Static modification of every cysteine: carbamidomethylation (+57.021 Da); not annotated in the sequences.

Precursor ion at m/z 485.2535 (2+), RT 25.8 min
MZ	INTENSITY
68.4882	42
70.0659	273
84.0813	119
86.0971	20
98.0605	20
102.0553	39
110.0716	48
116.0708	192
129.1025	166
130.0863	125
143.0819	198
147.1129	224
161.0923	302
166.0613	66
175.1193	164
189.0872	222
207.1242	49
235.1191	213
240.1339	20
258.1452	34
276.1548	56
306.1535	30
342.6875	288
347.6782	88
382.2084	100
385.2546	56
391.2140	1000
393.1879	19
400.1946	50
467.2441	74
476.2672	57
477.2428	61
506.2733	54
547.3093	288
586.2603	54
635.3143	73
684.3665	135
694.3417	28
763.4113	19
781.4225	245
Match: STPHASLEK
ID confidence: 99%
Modified residues: none
Elemental formula: C41H68N12O15
Calculated mass: 968.4927 Da
Precursor error: -0.3 ppm
Bonds covered: 6 of 8
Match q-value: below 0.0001
Protein match: Proline iminopeptidase (PA5080, Q9HUA3)
Protein positions: 74-82
Precursor neutral mass: 968.492 Da
Fragment annotation:
mz,ion
70.0659,imm. P
84.0813,imm. K-NH3
86.0971,imm. L/I
102.0553,imm. E
110.0716,imm. H
129.1025,y1-H2O
130.0863,y1-NH3
147.1129,y1
161.0923,a2
189.0872,b2
207.1242,int. PH-CO
235.1191,int. PH
258.1452,a3
276.1548,y2
306.1535,int. PHA
342.6875,y6²⁺
347.6782,b7²⁺
382.2084,y7-H2O²⁺
391.2140,y7²⁺
393.1879,int. PHAS
476.2672,y4
506.2733,int. PHASL
547.3093,y5
635.3143,int. PHASLE
684.3665,y6
763.4113,y7-H2O
781.4225,y7

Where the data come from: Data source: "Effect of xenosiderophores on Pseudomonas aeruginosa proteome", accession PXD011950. The sample under study is from Pseudomonas aeruginosa PAO1. Protein cleavage by trypsin. Data were collected on Q Exactive.